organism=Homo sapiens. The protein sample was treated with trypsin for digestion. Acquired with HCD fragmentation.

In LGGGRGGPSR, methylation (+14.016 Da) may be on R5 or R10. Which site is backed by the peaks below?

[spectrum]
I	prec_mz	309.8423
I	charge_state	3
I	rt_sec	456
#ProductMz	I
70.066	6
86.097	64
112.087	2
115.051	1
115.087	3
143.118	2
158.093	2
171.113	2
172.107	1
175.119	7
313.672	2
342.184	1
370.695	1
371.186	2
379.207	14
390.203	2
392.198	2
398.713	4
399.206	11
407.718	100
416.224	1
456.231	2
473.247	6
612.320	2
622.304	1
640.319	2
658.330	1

The ion evidence from y1 at 175.119, y4 at 416.224 and y5 at 473.247 matches a modified R5 and not a modification on R10. The site is R5: LGGGR[Methyl]GGPSR.

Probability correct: 0.99
Labelled peaks:
| m/z | ion |
|---|---|
| 407.72 | y9++ |
| 86.10 | imm(L/I) |
| 379.21 | y8++ |
| 175.12 | y1 |
| 70.07 | imm(P) |
| 473.25 | y5 |
| 398.71 | y9-H2O++ |
| 158.09 | y1-NH3 |
| 112.09 | imm(R-NH3) |
| 143.12 | a2 |
| 171.11 | b2 |
| 313.67 | y6-NH3++ |
| 115.05 | int(GG) |
| 370.70 | y8-NH3++ |
| 416.22 | y4 |